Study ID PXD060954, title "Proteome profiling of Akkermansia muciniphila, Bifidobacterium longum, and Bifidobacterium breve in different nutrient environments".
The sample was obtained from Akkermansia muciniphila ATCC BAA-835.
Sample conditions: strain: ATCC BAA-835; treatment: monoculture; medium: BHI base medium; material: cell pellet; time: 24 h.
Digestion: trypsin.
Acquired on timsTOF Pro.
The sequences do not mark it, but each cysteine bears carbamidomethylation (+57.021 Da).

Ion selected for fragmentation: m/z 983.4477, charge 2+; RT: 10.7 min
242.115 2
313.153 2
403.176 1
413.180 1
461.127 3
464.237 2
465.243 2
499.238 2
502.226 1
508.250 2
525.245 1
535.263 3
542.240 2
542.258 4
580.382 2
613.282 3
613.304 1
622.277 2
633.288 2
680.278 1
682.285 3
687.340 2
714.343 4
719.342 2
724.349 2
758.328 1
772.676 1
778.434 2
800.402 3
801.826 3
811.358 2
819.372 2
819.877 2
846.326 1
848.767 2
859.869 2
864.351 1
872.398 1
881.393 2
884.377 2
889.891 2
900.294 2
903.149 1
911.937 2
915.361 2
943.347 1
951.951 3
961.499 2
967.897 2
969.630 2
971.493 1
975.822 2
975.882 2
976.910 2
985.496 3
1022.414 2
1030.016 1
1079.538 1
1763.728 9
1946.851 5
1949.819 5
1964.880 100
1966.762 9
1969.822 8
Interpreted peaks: b9+ at 714.343 | b7+ at 542.258 | y16++ 13C at 819.877 | y6+ at 719.342 | y16++ at 819.372 | b12+ at 971.493 | b8+ at 613.304
Interpretation: AAN(deam)AGGVATSGLEM(ox)SQNSQR (less likely, 35%) or another sequence or form (more likely than not, 65%)